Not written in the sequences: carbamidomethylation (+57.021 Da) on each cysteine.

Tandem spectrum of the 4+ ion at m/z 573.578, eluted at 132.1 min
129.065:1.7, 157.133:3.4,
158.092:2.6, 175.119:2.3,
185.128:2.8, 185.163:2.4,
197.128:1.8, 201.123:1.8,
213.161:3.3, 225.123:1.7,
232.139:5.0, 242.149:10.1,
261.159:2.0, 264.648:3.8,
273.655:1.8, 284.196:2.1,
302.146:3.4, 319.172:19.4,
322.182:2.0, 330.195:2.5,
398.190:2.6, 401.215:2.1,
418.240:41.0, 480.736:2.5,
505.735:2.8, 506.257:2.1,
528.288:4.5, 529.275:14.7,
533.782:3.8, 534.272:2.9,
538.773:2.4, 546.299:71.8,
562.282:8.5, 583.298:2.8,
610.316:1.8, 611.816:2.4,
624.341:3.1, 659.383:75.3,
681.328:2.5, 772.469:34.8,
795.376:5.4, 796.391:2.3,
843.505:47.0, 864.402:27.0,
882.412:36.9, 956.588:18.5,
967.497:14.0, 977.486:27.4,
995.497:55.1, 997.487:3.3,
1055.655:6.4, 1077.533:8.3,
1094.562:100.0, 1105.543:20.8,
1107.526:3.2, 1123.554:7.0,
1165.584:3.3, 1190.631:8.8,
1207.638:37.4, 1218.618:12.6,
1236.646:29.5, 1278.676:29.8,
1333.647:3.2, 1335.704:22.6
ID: AGIPLGHEFNSLVLAILQVSGR (confidence 0.99)
Explained intensity: 55%
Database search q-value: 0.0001
From protein: Alkyl hydroperoxide reductase subunit F (ahpF, P66012)
Residues: 77-98
Protein's organism: Staphylococcus aureus
Observed mass: 2290.283 Da
Order not fixed by the main ion series: A1-G2, P4-S11
Assignments: y(6) (659.383), y(5) (546.299), y(8) (843.505), y(4) (418.240), y(7) (772.469), b(12) (1236.646), b(13) (1335.704), b(11)-H2O (1105.543), y(3) (319.172), y(9) (956.588), y(5)-NH3 (529.275), b(12)-H2O (1218.618), b(3) (242.149), b(11)++ (562.282), b(11) (1123.554), y(10) (1055.655), y(2) (232.139), y(5)-H2O (528.288), y(5)-H2O++ (264.648), internal LA-CO (157.133), y(3)-NH3 (302.146), internal LV (213.161), internal LA (185.128), y(1)-NH3 (158.092), y(6)++ (330.195), internal LV-CO (185.163), y(1) (175.119), y(4)-NH3 (401.215), internal VLA (284.196), internal SL (201.123), y(5)++ (273.655), b(2) (129.065)

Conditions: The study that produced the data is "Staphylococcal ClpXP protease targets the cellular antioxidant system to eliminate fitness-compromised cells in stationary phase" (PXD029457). The sample derives from Staphylococcus aureus. Proteolytic enzyme: trypsin. Acquired on Orbitrap Fusion Lumos.